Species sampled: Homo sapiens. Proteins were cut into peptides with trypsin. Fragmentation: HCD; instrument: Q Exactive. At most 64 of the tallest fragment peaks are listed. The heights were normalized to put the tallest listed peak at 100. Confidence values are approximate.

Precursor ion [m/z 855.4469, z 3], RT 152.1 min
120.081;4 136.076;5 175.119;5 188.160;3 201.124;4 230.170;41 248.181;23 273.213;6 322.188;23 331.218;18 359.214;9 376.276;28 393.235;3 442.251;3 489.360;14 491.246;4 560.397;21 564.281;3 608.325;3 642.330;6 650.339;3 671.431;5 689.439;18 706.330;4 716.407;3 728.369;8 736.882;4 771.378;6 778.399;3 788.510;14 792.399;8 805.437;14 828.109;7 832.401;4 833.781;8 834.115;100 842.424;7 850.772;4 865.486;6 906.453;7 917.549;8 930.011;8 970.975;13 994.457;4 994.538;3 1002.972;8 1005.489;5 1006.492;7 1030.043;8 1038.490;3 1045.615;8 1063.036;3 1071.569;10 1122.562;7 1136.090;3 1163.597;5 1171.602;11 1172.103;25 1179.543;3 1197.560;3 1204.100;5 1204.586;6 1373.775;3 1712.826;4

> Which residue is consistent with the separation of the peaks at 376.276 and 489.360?
The two peaks differ by 113.084; this matches leucine or isoleucine (L/I), residue mass 113.084.

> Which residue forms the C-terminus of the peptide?
Lysine, i.e. K.

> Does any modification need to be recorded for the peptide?
Yes, it bears a TMT 6/10/11-plex tag on the N-terminus, oxidation on M2 and a TMT 6/10/11-plex tag on K18.

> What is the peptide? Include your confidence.
(tmt)-EM(ox)AEERAESLQQEVEALK(tmt)
Chance of being right: 0.99
Alternative assignments: none close

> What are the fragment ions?
y1 376.276; y2 489.360; y3 560.397; y4 689.439; y5 788.510; y6 917.549; y7 1045.615; y10 1373.775; y13(2+) 865.486; y14(2+) 930.011; y15(2+) 994.538; y16(2+) 1030.043; b1 359.214; b4 706.330; b15(2+) 1002.972; b16(2+) 1038.490; y4-18 671.431; b2-64 442.251; b4-64 642.330; b13-64 1712.826; b15-17(2+) 994.457; a1 331.218; parent-64(3+) 834.115; intact tag 230.170

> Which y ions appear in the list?
y1, y2, y3, y4, y5, y6, y7, y10, y13, y14, y15 and y16.